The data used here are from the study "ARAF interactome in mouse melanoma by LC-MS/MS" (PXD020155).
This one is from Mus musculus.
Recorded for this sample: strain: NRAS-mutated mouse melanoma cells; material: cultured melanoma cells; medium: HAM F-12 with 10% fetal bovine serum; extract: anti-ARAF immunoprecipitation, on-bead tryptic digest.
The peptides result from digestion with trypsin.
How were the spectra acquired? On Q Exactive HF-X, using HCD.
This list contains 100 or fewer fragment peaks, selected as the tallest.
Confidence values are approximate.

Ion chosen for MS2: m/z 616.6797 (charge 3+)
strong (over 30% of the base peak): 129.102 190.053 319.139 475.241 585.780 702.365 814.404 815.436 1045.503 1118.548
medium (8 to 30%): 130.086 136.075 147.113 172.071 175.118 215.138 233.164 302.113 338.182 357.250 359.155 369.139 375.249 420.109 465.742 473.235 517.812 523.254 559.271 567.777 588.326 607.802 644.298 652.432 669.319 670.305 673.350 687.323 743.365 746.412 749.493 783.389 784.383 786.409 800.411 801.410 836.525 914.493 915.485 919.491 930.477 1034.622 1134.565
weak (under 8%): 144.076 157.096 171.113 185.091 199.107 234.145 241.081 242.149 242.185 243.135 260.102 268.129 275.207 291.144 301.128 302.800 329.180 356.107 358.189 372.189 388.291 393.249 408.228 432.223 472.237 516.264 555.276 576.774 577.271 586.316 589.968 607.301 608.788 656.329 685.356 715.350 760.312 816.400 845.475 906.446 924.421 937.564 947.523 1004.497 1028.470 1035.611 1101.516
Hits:
1) TGREAEVAPTSPPVVPLK (0.99)
Mods: none | Formula: C82H138N22O26 | Monoisotopic mass: 1847.0153 Da | Precursor mass error: +1.1 ppm | Intensity explained: 22% | Bonds covered: 10 of 17 | From protein: KAT8 regulatory NSL complex subunit 1 (Kansl1, Q80TG1) | Protein positions: 1003-1020 | Neutral mass: 1847.017 Da | Order taken from the database: T1-G2, R3-E6, P13-V15, P16-L17
Explained peaks: 129.102: y1-H2O, 130.086: y1-NH3, 147.113: y1, 242.185: y2-H2O, 357.250: y3, 372.189: b7(2+), 375.249: y7(2+), 517.812: y10(2+), 644.298: b6, 652.432: y6, 743.365: b7, 749.493: y7, 786.409: b16-NH3(2+), 814.404: b8, 836.525: y8, 845.475: y16(2+), 937.564: y9, 1034.622: y10